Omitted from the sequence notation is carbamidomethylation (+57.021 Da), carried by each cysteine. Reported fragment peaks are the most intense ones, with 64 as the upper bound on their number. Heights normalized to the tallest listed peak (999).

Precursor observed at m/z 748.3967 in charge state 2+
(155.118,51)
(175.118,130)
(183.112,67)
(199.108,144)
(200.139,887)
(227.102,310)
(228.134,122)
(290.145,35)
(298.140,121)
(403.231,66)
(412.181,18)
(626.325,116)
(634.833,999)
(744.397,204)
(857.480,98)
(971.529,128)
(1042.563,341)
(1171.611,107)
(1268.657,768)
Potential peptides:
  NIPEANLNNILDR - high
Chemical formula: C63H106N20O22
Calculated mass: 1494.7791 Da
Error: -0.1 ppm
Explained intensity: 98%
Bond coverage: 9 of 12
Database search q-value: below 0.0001
Source protein: Aspartate--tRNA(Asp/Asn) ligase (aspS, Q88NJ4)
Measured neutral mass: 1494.779 Da
Residues the ladder does not order: N1-I2, N8-I10
Explained peaks:
- y11++, 634.833
- a2, 200.139
- y11, 1268.657
- y9, 1042.563
- internal-PE, 227.102
- y6, 744.397
- internal-PE-CO, 199.108
- y1, 175.118
- y8, 971.529
- b2, 228.134
- internal-PEA, 298.140
- y11-NH3++, 626.325
- y10, 1171.611
- y7, 857.480
- y3, 403.231
- y2, 290.145
- internal-PEAN, 412.181

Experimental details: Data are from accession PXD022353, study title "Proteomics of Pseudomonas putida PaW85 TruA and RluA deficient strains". Taxonomy: Pseudomonas putida KT2440. The digest was prepared with trypsin. Run on LTQ Orbitrap XL.